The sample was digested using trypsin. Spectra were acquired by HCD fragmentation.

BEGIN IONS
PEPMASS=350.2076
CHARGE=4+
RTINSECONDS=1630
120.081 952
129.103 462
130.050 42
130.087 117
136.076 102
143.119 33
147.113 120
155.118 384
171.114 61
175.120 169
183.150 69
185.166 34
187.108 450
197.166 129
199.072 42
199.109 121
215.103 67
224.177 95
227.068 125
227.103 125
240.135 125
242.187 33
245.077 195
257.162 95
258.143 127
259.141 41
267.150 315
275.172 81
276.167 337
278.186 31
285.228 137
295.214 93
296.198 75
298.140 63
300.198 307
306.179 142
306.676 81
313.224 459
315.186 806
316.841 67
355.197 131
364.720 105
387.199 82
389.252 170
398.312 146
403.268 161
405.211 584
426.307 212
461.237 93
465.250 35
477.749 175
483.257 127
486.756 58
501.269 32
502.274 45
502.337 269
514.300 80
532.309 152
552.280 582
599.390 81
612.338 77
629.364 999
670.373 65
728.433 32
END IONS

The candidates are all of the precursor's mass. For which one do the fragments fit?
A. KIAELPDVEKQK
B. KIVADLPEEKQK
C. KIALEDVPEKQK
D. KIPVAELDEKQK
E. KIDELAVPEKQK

KIALEDVPEKQK, labeled C. Per candidate, the matched b and y ions number 6 for A, 5 for B, 13 for C, 5 for D and 10 for E.

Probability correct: 0.99
Fragment annotation:
  147.113 y1
  275.172 y2
  403.268 y3
  532.309 y4
  629.364 y5
  315.186 y5(2+)
  728.433 y6
  364.720 y6(2+)
  486.756 y8(2+)
  242.187 b2
  313.224 b3
  426.307 b4
  670.373 b6
  129.103 y1-18
  130.087 y1-17
  257.162 y2-18
  258.143 y2-17
  514.300 y4-18
  612.338 y5-17
  306.179 y5-18(2+)
  306.676 y5-17(2+)
  477.749 y8-18(2+)
  224.177 b2-18
  295.214 b3-18
  296.198 b3-17
  285.228 a3
  398.312 a4
  355.197 int. PEK
  483.257 int. PEKQ